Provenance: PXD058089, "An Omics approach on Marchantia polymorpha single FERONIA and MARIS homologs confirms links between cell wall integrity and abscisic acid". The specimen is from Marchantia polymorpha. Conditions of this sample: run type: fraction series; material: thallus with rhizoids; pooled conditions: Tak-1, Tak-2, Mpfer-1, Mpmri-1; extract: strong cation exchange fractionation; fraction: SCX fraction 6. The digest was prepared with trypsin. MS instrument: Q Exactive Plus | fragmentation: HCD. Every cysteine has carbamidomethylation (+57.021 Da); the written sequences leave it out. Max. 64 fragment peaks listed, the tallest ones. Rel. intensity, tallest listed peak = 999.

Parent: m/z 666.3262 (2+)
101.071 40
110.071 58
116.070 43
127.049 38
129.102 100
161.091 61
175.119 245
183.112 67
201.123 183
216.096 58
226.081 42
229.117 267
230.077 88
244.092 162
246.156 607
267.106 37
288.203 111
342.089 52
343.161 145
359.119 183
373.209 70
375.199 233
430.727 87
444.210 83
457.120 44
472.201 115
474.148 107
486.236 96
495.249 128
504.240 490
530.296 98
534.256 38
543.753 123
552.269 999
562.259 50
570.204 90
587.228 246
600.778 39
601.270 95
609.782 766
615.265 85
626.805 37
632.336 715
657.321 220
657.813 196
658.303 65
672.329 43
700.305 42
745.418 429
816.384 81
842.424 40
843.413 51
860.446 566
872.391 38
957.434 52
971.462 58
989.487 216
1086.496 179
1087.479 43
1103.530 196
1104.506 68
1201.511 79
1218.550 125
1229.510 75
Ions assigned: y1 at 175.12, y2 at 246.16, y3 at 375.20, y4 at 504.24, y5 at 632.34, y6 at 745.42, y6++ at 373.21, y7 at 860.45, y7++ at 430.73, y8 at 989.49, y8++ at 495.25, y9 at 1103.53, y9++ at 552.27, y10 at 1218.55, y10++ at 609.78, b2 at 229.12, b3 at 343.16, b4 at 472.20, b5 at 587.23, b9 at 1086.50, b9++ at 543.75, y7-NH3 at 843.41, y10-H2O++ at 600.78, y10-NH3++ at 601.27, b5-NH3 at 570.20, a2 at 201.12, a4 at 444.21, prec-H2O++ at 657.32, prec-NH3++ at 657.81, int. NE-CO at 216.10, int. NE-H2O at 226.08, int. DN at 230.08, int. NE at 244.09, int. DNE at 359.12, int. DNED at 474.15
Call: LDNEDIKEEAR
Certainty: 99%
PTMs: none
Formula: C54H90N16O23
Theoretical neutral mass: 1330.6365 Da
Share of listed intensity explained: 83%
Bond coverage: 10 of 10
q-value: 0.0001
Precursor neutral mass: 1330.638 Da
Order taken from the database: none